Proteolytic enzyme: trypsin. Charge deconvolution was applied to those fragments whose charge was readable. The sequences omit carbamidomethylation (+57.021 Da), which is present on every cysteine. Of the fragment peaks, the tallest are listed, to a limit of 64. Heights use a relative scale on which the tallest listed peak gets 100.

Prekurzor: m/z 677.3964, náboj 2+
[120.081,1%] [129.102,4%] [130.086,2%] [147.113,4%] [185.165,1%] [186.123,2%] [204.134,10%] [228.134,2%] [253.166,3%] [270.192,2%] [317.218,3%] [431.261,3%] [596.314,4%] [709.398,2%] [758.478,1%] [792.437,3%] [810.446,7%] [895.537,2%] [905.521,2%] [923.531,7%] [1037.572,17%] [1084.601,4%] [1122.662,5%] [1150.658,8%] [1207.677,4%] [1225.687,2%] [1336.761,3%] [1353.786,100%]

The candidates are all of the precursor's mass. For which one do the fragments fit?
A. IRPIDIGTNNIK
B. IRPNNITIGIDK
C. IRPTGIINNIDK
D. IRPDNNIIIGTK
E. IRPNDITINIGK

Choose E, IRPNDITINIGK.

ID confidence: 0.99
Fragment ions:
parent	1353.786
b_9	1037.572
y_2	204.134
b_10	1150.658
b_7	810.446
b_8	923.531
a_10	1122.662
b_11	1207.677
y_1-H2O	129.102
y_10	1084.601
y_1	147.113
b_5	596.314
y_3	317.218
y_4	431.261
b_7-H2O	792.437
b_2-NH3	253.166
b_8-H2O	905.521
b_6	709.398
a_8	895.537
b_2	270.192
y_2-H2O	186.123
y_1-NH3	130.086
IN internal	228.134
y_7	758.478